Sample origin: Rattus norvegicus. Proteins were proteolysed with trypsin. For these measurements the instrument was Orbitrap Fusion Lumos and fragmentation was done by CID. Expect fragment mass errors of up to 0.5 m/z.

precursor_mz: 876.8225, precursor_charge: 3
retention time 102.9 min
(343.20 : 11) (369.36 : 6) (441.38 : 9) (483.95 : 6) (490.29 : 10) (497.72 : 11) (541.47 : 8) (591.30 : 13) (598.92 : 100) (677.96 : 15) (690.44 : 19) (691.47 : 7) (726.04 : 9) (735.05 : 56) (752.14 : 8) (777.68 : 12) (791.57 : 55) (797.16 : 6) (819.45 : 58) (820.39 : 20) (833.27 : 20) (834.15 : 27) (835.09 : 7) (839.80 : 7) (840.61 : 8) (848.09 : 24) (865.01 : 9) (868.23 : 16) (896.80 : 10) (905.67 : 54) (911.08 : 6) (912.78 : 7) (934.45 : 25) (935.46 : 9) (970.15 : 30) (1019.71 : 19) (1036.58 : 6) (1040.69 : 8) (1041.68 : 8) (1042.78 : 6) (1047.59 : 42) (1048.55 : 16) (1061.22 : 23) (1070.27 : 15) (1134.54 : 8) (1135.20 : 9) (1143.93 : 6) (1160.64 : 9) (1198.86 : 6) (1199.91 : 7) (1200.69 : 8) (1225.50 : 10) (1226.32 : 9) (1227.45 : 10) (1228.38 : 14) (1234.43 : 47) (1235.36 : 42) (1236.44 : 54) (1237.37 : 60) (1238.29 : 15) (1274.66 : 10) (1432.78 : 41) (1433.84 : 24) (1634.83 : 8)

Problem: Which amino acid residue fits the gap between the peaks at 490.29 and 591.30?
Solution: The peaks are 101.01 apart, matching threonine (T) with residue mass 101.05.

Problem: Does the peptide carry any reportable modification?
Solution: Yes, the peptide is modified: a TMTpro tag on the N-terminus and a TMTpro tag on K1.

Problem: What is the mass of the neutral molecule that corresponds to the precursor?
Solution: The expression (m/z − 1.00728) × 3 evaluates to 2627.446 Da.

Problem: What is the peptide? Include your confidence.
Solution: [TMTpro]-K[TMTpro]GSISDGTNILDEVTFPAR 99%

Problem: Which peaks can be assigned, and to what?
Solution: 343.20 = y3, 490.29 = y4, 591.30 = y5, 690.44 = y6, 819.45 = y7, 934.45 = y8, 1047.59 = y9, 1160.64 = y10, 1274.66 = y11, 1432.78 = y13, 1634.83 = y15, 369.36 = b1++, 441.38 = b3++, 497.72 = b4++, 541.47 = b5++, 598.92 = b6++, 677.96 = b8++, 735.05 = b9++, 791.57 = b10++, 848.09 = b11++, 905.67 = b12++, 970.15 = b13++, 1019.71 = b14++, 1070.27 = b15++, 1143.93 = b16++, 726.04 = b9-H2O++, 1061.22 = b15-H2O++, 691.47 = y6 isotope, 820.39 = y7 isotope, 935.46 = y8 isotope, 1048.55 = y9 isotope, 1433.84 = y13 isotope